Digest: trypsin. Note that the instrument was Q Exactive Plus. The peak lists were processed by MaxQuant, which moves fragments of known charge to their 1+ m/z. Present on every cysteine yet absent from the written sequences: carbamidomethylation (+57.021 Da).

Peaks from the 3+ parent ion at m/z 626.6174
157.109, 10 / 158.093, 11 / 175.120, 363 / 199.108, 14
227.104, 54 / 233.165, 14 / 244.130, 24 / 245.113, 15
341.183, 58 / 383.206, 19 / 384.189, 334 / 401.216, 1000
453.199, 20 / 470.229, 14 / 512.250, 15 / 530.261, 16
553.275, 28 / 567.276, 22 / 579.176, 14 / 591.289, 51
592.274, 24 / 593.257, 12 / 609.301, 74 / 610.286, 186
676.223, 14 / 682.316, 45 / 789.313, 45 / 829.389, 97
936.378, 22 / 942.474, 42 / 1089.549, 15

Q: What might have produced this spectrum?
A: {"TCSDDPLFLFENYTR": "almost certain"}

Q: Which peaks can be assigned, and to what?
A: 157.109 y1-H2O, 158.093 y1-NH3, 175.120 y1, 553.275 y4, 579.176 b5, 676.223 b6, 682.316 y5, 789.313 b7, 829.389 y6, 936.378 b8, 942.474 y7, 1089.549 y8

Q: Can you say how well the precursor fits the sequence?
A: Theoretical m/z = 626.6173, thus error = +0.1 ppm.

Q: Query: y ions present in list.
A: y1, y4, y5, y6, y7 and y8.

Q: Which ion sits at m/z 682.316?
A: Ion y5 is the peak at m/z 682.316: the last 5 residues (ENYTR), charge 1+.

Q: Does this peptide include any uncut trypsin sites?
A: No site was missed.